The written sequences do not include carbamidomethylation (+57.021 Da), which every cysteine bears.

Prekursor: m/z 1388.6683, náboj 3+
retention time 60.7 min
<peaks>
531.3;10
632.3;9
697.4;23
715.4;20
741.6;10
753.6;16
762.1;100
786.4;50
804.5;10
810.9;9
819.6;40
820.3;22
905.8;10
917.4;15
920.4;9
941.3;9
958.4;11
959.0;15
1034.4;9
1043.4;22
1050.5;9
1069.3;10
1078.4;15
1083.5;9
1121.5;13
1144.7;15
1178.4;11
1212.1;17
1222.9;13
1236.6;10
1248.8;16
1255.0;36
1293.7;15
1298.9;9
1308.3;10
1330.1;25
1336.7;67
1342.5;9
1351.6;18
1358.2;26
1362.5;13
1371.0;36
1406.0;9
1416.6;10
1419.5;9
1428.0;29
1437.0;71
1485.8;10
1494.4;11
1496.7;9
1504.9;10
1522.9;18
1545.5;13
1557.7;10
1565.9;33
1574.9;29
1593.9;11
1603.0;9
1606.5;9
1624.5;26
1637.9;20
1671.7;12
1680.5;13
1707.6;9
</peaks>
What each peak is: 697.4 -> y6, 762.1 -> y14++ or y22+++, 819.6 -> y15++, 1043.4 -> y20++, 1178.4 -> b23++, 1222.9 -> y23++, 1255.0 -> b25-H2O++, 1336.7 -> y12-H2O, 1406.0 -> b28++, 1504.9 -> y14-H2O, 1522.9 -> y14, 1603.0 -> y31++, 1637.9 -> y15
Top hit: M(+15.99)ADEEIAALVVDN(+0.98)GSGMCKAGFAGDDAPRAVFPSIVGRPR (0.55); alternatively MADEEIAALVVDN(+0.98)GSGM(+15.99)CKAGFAGDDAPRAVFPSIVGRPR (0.25)
The site of the modification is ambiguous.

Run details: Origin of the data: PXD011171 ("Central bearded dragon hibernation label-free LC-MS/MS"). Source species: Pogona vitticeps. Proteins were proteolysed with trypsin. Instrument | Orbitrap Fusion Lumos. Fragment m/z values are accurate only to about 0.5.